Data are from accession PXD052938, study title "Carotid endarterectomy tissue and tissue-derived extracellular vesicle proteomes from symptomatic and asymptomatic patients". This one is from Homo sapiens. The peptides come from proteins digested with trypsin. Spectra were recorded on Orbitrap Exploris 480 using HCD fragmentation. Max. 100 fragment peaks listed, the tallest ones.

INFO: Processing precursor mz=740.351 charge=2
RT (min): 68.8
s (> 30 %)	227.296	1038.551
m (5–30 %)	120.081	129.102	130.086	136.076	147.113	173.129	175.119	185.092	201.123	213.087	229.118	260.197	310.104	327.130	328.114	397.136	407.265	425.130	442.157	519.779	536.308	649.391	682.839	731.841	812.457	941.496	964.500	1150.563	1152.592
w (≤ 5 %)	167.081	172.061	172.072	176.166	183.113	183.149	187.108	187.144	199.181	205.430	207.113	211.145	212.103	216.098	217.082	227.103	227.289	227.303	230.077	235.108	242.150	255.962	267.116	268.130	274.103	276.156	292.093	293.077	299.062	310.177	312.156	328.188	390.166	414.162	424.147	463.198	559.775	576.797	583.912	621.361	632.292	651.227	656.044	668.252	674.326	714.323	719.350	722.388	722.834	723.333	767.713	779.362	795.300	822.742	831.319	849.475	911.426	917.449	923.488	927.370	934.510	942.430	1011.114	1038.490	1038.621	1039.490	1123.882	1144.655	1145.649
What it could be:
1. DPDNPEYLEFLK (0.99)
Modifications: none
Elemental formula: C68H98N14O23
Monoisotopic mass: 1478.6929 Da
Matched intensity: 54%
Bonds covered: 11 of 11
Source protein: Atrial natriuretic peptide receptor 1 (NPR1, P16066)
Protein positions: 316-327
Species: Homo sapiens
Precursor neutral mass: 1478.687 Da
Stretches of unproven order: none
Assignments:
m/z 147.113: y1
m/z 260.197: y2
m/z 407.265: y3
m/z 536.308: y4
m/z 649.391: y5
m/z 812.457: y6
m/z 941.496: y7
m/z 1038.551: y8
m/z 519.779: y8++
m/z 1152.592: y9
m/z 576.797: y9++
m/z 682.839: y11++
m/z 213.087: b2
m/z 328.114: b3
m/z 442.157: b4
m/z 668.252: b6
m/z 831.319: b7
m/z 129.102: y1-H2O
m/z 130.086: y1-NH3
m/z 923.488: y7-H2O
m/z 674.326: y11-NH3++
m/z 310.104: b3-H2O
m/z 424.147: b4-H2O
m/z 425.130: b4-NH3
m/z 651.227: b6-NH3
m/z 927.370: b8-NH3
m/z 185.092: a2
m/z 414.162: a4
m/z 731.841: p-NH3++
m/z 212.103: NP internal
m/z 227.103: PE internal
m/z 230.077: DN internal
m/z 327.130: PDN internal
m/z 390.166: PEY internal
m/z 632.292: PEYLE internal
m/z 779.362: PEYLEF internal
m/z 120.081: Imm-F
m/z 136.076: Imm-Y